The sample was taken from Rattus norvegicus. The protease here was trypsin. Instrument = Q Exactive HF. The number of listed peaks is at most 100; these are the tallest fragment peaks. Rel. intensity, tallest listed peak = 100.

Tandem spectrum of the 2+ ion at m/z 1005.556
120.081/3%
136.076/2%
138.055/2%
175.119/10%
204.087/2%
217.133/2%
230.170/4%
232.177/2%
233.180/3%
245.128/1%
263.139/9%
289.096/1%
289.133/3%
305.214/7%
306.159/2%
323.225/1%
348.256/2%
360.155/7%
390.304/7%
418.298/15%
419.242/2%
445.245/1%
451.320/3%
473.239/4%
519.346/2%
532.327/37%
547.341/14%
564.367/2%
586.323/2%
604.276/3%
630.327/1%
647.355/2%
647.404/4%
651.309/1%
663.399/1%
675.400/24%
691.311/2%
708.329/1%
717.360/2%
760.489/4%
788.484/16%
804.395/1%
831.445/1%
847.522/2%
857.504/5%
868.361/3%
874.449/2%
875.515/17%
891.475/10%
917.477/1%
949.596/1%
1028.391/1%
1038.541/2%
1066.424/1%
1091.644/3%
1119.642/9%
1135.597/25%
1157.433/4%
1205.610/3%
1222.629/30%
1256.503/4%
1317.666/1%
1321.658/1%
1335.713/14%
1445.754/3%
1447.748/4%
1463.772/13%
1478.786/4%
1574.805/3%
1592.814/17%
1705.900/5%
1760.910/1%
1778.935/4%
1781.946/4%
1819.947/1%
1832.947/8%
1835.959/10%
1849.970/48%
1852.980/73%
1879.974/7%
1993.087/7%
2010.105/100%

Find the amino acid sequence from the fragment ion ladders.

Precursor m/z 1005.556, charge 2+, neutral mass 2009.097 Da.

From the C-terminus, the y series, with water plus one proton (19.018) as its origin:
y1 175.119: +156.101 = R
y2 306.159: +131.040 = M
y3 419.242: +113.083 = L/I
y4 532.327: +113.085 = L/I
y5 647.355: +115.028 = D
y7 891.475: +244.120 = a gap (could be F + P, or L/I + M, in either order)
y8 1038.541: +147.066 = F
y9 1135.597: +97.056 = P
y10 1222.629: +87.032 = S
y11 1335.713: +113.084 = L/I
y12 1463.772: +128.059 = Q
y13 1592.814: +129.042 = E
Last y -> MH+ (whole peptide): 417.29 = L/I with the terminal +304.21

b ions in order from the N-terminus, measured from a proton (1.007):
b1 418.298: +417.291 = L/I with the terminal +304.21
b2 547.341: +129.043 = E
b3 675.400: +128.059 = Q
b4 788.484: +113.084 = L/I
b5 875.515: +87.031 = S
b7 1119.642: +244.127 = a gap (could be F + P, or L/I + M, in either order)
b? 1478.786: +359.144 = an open gap

Reading, N- to C-terminus: (+304.21)-LEQLSPF<244.120>DLLMR (unresolved stretches are given as masses). I and L are not distinguished.

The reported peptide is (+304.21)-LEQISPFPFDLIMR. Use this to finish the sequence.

244.120 = PF (calculated 244.121)
Peptide mass: 2009.098 Da (calculated).

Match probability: 99%
Fragment assignments: immonium F 120.081 | y1 175.119 | int. PF-CO 217.133 | int. PF 245.128 | y2-NH3 289.133 | intact tag 305.214 | y2 306.159 | int. PFD 360.155 | a1 390.304 | b1 418.298 | y3 419.242 | int. ISPF 445.245 | int. PFDL 473.239 | a2 519.346 | y4 532.327 | b2 547.341 | int. PFDLI 586.323 | int. PFPFD 604.276 | y5-NH3 630.327 | y5 647.355 | a3 647.404 | b3 675.400 | int. PFPFDL 717.360 | a4 760.489 | b4 788.484 | a5 847.522 | b5-H2O 857.504 | y7-NH3 874.449 | b5 875.515 | y7 891.475 | y8 1038.541 | a7 1091.644 | b7 1119.642 | y9 1135.597 | y10-NH3 1205.610 | y10 1222.629 | y11 1335.713 | y12-H2O 1445.754 | y12 1463.772 | b10 1478.786 | y13-H2O 1574.805 | y13 1592.814 | precursor 2010.105